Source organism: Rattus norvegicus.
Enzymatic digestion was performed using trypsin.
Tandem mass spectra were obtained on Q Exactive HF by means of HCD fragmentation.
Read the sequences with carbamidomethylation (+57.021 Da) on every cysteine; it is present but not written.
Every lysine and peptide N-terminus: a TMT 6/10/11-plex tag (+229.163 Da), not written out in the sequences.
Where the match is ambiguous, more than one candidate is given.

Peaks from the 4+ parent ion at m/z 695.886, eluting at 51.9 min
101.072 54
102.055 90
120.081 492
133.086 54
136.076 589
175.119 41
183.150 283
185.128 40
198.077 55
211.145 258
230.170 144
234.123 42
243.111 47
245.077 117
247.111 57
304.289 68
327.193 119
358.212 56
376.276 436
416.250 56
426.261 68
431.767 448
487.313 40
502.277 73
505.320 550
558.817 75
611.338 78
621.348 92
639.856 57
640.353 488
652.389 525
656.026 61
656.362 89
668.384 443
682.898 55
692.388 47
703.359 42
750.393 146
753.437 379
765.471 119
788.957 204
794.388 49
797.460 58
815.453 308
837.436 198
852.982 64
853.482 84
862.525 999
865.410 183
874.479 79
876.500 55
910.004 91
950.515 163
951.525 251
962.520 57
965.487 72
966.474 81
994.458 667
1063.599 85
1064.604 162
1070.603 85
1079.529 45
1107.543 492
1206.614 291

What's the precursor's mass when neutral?
2779.515 Da; that is (m/z − 1.00728) times 4.

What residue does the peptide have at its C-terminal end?
Lysine (K).

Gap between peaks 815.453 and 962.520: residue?
Gap of 147.067 observed, consistent with residue mass 147.068 for phenylalanine (F).

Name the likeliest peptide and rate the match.
EKDGDLYILAQNFFYEK [high, 99%]

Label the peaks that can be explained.
136.076 = imm(Y); 505.320 = y2; 120.081 = imm(F); 640.353 = b7²⁺; 668.384 = y3; 376.276 = y1; 753.437 = b9²⁺; 815.453 = y4; 788.957 = b10²⁺; 230.170 = cleaved tag; 910.004 = b12²⁺; 102.055 = imm(E); 853.482 = b11²⁺ isotope; 558.817 = b6²⁺; 502.277 = b5²⁺; 852.982 = b11²⁺; 962.520 = y5; 416.250 = b3²⁺; 101.072 = imm(Q); 487.313 = y2-H2O

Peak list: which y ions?
y1, y2, y3, y4 and y5.

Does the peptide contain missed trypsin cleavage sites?
1, C-terminal to K2.